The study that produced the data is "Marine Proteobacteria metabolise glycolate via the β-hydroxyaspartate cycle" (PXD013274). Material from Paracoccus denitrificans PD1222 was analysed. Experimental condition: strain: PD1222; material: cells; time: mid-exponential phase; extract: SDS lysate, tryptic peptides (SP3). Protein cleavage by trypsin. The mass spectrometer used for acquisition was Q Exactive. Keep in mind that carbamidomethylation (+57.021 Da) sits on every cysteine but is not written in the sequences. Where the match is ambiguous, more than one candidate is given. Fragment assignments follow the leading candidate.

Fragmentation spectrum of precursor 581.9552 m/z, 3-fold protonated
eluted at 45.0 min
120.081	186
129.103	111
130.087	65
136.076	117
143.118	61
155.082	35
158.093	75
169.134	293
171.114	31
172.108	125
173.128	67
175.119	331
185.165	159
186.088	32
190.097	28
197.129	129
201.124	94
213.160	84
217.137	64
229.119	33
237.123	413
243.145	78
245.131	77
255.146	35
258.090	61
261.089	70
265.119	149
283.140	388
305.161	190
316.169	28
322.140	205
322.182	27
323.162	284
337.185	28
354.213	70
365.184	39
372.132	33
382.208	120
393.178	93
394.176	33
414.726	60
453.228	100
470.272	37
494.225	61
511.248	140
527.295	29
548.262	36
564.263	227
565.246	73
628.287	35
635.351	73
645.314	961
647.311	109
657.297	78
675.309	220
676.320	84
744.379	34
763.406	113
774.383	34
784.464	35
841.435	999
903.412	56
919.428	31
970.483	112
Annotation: y_1 +R = 175.12, y_4 +CNV = 548.26, y_5 +P = 645.31, y_5^2+ = 323.16, y_6 +V = 744.38, y_7 +P = 841.44, y_8 +E = 970.48, b_2 +TY = 265.12, b_3 +G = 322.14, b_4 +A = 393.18, b_7 +PGQ = 675.31, b_8 +V = 774.38, b_9 +E = 903.41, y_1-NH3 = 158.09, y_5-NH3 = 628.29, b_7-H2O = 657.30, a_2 = 237.12, a_4 = 365.18, a_7 = 647.31, internal PG = 155.08, internal PV-CO = 169.13, internal GQ = 186.09, internal PV = 197.13, internal VE-CO = 201.12, internal VE = 229.12, internal PC = 258.09, internal PGQ = 283.14, internal PCN = 372.13, internal PGQV = 382.21, internal PGQVE = 511.25, imm(Y) = 136.08
Best candidate: TYGAPGQVEPVPCNVR
ID confidence: 99%
PTMs: only the fixed ones
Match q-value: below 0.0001
Species: Paracoccus denitrificans
Measured neutral mass: 1742.844 Da
Order taken from the database: T1-Y2, P5-Q7, C13-V15